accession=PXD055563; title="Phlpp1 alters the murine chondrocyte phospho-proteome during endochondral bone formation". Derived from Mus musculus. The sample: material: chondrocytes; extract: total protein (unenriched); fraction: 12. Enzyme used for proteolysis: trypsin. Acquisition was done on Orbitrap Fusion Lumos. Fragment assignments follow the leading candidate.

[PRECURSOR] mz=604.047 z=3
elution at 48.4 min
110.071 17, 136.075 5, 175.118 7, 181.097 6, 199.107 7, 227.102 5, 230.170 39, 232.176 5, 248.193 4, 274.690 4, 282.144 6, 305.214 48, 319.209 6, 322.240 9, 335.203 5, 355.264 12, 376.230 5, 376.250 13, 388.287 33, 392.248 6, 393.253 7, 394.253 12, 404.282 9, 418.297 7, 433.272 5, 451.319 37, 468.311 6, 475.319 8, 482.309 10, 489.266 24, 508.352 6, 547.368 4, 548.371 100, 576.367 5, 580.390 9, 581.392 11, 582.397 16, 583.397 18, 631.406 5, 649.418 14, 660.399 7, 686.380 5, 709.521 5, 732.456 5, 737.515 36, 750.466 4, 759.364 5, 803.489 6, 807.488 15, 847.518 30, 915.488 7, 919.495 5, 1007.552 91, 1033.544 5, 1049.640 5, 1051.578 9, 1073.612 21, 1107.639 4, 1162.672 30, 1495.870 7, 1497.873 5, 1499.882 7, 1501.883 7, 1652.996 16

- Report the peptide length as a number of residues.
  It has 8 residues.

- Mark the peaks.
  - 451.319: y1
- 548.371: y2
- 274.690: y2(2+)
- 649.418: y3
- 750.466: y4
- 847.518: y5
- 1073.612: y7
- 737.515: b1
- 482.309: b3(2+)
- 631.406: y3-18
- 732.456: y4-18
- 709.521: a1
- 305.214: tag ion

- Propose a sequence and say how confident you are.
  (tmtpro)-K(tmtpro)PEPTTPK(tmtpro)
Estimated confidence: 0.99

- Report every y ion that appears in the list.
  y1, y2, y3, y4, y5 and y7.